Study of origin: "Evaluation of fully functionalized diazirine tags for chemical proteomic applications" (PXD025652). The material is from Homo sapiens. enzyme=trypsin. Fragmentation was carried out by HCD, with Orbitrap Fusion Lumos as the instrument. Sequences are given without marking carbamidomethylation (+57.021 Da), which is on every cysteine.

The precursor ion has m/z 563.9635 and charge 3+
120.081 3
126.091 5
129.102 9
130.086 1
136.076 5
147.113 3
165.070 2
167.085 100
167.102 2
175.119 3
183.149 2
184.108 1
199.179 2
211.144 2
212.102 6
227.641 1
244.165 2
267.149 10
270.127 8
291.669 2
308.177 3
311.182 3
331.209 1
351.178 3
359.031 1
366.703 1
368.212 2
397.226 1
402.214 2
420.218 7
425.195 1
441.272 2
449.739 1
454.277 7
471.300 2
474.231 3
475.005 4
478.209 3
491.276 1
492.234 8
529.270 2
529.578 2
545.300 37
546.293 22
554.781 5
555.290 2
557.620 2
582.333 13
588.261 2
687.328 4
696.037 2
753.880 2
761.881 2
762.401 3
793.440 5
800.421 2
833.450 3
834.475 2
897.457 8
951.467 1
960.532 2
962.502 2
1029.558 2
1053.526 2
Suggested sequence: RTPVQPNPIVYM[+15.9949]MK
Reliability: low, 50%
Runners-up: RTPVQPNPIVYMM[+15.9949]K (low, 50%)
The fragments leave the site open.
Protein's organism: Homo sapiens; Measured neutral mass: 1688.869 Da
Peak identities (best match):
  582.333 b_5
  129.102 y_1-H2O
  897.457 y_7
  454.277 b_4
  136.076 immonium Y
  554.781 y_9²⁺
  793.440 b_7
  687.328 y_5
  147.113 y_1
  588.261 y_4
  291.669 b_5²⁺
  397.226 b_7²⁺
  227.641 b_4²⁺
  425.195 y_3
  130.086 y_1-NH3